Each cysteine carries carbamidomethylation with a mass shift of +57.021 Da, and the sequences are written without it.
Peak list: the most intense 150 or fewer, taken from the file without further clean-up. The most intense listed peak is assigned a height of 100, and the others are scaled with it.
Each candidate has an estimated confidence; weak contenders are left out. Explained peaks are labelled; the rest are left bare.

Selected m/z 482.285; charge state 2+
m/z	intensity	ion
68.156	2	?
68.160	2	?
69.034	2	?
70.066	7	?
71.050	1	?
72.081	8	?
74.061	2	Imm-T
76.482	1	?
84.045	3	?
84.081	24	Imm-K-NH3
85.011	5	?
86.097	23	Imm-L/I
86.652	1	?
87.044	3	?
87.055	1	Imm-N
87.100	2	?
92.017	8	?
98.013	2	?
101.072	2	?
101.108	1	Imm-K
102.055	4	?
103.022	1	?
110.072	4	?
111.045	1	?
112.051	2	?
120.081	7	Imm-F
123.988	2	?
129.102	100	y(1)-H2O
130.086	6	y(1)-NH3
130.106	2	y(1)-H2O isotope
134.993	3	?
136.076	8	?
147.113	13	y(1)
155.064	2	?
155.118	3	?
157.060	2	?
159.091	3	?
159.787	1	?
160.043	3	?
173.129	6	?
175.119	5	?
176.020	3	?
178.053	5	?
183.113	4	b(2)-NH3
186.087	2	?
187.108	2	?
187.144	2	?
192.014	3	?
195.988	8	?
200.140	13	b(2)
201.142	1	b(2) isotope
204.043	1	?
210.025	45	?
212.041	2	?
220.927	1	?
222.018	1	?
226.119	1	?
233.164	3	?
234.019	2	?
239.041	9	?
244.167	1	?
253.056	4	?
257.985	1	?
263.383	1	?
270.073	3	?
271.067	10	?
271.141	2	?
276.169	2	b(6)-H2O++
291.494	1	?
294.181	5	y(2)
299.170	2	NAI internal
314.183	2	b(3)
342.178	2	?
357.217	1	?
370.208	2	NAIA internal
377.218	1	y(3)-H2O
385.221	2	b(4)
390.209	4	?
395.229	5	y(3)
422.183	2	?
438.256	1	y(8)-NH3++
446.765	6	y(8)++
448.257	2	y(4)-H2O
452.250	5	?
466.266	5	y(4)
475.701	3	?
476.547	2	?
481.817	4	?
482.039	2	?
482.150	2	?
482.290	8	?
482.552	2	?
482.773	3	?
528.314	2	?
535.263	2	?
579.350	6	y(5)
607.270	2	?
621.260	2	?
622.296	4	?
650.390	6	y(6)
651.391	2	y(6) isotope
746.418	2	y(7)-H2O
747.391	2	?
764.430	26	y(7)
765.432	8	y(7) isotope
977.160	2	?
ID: AKNAIATFK (very high)
Modifications: none | Elemental formula: C44H74N12O12 | Theoretical neutral mass: 962.5549 Da | Share of listed intensity explained: 51% | Bonds covered: 8 of 8 | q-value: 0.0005 | Neutral mass: 962.555 Da

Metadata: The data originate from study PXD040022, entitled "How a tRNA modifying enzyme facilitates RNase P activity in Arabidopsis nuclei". The sample comes from Nicotiana benthamiana. The peptides come from proteins digested with trypsin. The spectra were recorded on Q Exactive.